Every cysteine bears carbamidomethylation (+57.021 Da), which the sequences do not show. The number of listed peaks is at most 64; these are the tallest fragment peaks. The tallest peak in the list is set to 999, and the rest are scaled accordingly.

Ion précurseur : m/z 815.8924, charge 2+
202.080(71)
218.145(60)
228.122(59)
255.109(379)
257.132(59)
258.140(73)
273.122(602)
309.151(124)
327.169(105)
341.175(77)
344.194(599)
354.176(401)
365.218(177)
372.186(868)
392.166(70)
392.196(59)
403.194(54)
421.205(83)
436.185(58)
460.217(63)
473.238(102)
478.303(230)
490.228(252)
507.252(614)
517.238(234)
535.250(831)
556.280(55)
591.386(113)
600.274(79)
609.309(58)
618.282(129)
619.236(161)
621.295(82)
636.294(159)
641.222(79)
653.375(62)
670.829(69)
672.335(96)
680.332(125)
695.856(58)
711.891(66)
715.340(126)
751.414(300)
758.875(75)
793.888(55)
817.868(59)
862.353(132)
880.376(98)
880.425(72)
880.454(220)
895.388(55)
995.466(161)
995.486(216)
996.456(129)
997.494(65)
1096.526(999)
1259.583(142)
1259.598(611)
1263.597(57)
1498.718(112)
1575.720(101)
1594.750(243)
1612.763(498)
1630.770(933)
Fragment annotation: y3 at 365.218, y4 at 478.303, y5 at 591.386, y6 at 751.414, y7 at 880.454, y8 at 995.486, y9 at 1096.526, y10 at 1259.598, y13(2+) at 758.875, b3 at 202.080, b4 at 273.122, b5 at 372.186, b6 at 535.250, b7 at 636.294, b9 at 880.376, y10-H2O(2+) at 621.295, y11-H2O(2+) at 670.829, y13-H2O at 1498.718, b4-H2O at 255.109, b5-H2O at 354.176, b6-H2O at 517.238, b7-H2O at 618.282, b9-H2O at 862.353, a5 at 344.194, a6 at 507.252, p at 1630.770, SAVY internal at 421.205
Putative IDs: {"GGSAVYTDECLLFAK": "very strong, 99%"}
PTMs: only the fixed ones; Formula: C72H111N17O24S; Calculated monoisotopic mass: 1629.7709 Da; Precursor mass error: -0.4 ppm; Explained intensity: 71%; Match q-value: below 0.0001; From protein: Prenyltransferase (Amuc_1431, B2UKY0); Protein positions: 68-82

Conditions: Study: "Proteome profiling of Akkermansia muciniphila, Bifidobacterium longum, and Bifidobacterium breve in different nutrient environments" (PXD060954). The origin of the sample is Akkermansia muciniphila ATCC BAA-835. Recorded for this sample: strain: ATCC BAA-835; treatment: monoculture; medium: BHI base medium; material: cell pellet; time: 24 h. The protein sample was treated with trypsin for digestion. MS/MS acquired on timsTOF Pro.